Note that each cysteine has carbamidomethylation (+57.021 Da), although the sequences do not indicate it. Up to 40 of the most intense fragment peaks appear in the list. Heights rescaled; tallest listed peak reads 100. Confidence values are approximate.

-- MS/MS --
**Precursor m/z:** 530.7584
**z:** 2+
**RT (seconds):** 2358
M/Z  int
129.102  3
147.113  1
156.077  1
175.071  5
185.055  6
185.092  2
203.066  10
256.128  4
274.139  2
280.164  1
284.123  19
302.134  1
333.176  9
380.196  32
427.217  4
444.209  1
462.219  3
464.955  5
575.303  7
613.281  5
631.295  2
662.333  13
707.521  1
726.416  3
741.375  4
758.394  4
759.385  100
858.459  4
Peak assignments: 147.113 = y1 +K; 333.176 = y3 +GE; 462.219 = y4 +Q[Deamidated]; 575.303 = y5 +L; 662.333 = y6 +S; 759.385 = y7 +P; 380.196 = y7++; 858.459 = y8 +V; 203.066 = b2 +DS; 302.134 = b3 +V; 129.102 = y1-H2O; 444.209 = y4-H2O; 741.375 = y7-H2O; 185.055 = b2-H2O; 284.123 = b3-H2O; 175.071 = a2; 274.139 = a3; 185.092 = internal PS; 427.217 = internal PSLQ[Deamidated]; 613.281 = internal PSLQ[Deamidated]GE
Top candidate: DSVPSLQ[Deamidated]GEK
Reliability: near certain, 99%
Mods: deamidation on Q7
Mass error: -5.8 ppm
Bond coverage: 7 of 9
From protein: Protein max (MAX, P61244)
Protein's organism: Homo sapiens
Observed mass: 1059.502 Da
Order not fixed by the main ion series: D1-S2, G8-E9

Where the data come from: This one is from Homo sapiens. The digestion used trypsin. MS2 fragmentation method: HCD.